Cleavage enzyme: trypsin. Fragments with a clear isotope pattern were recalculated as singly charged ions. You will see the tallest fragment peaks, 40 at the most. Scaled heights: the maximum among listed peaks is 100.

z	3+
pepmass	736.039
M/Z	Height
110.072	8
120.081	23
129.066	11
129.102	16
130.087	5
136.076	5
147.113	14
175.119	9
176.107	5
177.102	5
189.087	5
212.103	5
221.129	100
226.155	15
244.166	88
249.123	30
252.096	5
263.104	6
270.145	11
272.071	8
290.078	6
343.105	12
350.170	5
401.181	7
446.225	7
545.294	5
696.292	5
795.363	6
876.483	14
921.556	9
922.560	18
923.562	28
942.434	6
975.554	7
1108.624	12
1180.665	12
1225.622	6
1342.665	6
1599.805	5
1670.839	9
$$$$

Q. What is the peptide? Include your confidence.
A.
1. TFTSVASAVDDHVFALVSDPK [0.99]

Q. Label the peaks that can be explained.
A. imm H (110.072) | imm F (120.081) | y1-H2O (129.102) | y1-NH3 (130.087) | y1 (147.113) | internal-TS (189.087) | a2 (221.129) | y2-H2O (226.155) | y2 (244.166) | b2 (249.123) | b3 (350.170) | y4 (446.225) | y5 (545.294) | y8 (876.483) | y9 (975.554) | y12 (1342.665) | y15 (1599.805) | y16 (1670.839)

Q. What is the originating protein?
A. Protein disulfide-isomerase (SFRICE_018487, A0A2H1VU96, Spodoptera frugiperda), residues 168 to 188; it is shared, with other genes numbering 1.